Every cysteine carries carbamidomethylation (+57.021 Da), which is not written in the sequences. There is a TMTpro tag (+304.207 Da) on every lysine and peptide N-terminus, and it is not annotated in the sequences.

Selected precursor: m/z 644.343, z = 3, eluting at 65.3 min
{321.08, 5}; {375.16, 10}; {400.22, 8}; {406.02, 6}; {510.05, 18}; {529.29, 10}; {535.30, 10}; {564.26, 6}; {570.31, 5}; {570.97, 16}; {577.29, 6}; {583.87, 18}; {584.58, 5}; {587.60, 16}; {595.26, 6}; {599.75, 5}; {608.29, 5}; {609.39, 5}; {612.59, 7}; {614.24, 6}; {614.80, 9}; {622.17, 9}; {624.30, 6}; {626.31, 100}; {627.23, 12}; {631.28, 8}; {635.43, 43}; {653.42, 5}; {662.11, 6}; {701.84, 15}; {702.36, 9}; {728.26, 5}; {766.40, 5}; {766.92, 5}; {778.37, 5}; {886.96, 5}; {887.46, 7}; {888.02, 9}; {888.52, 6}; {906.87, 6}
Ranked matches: {"AIAEEAERLDEGPAR": 0.90}
Mods: only the fixed ones
Calculated monoisotopic mass: 1930.0081 Da
Matched intensity: 54%
Bond coverage: 6 of 14
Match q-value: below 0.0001
Order not shown by the fragments: I2-E4, E5-E7, L9-D10, G12-R15
Marked peaks: 626.31 [y6-H2O], 635.43 [b9-H2O++], 510.05 [b7++], 587.60 [b8++], 701.84 [b10++], 627.23 [y6-H2O isotope], 529.29 [y5], 622.17 [y11++], 400.22 [y4], 766.40 [b11++], 778.37 [y14++]

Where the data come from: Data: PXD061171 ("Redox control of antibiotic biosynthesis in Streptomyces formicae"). Derived from Streptomyces formicae. Experimental condition: material: whole-cell biomass; medium: SFM agar; time: 5 days growth. Protease for the digest: trypsin. MS2 spectra: CID, acquired on Orbitrap Eclipse. Expect fragment mass errors of up to 0.5 m/z.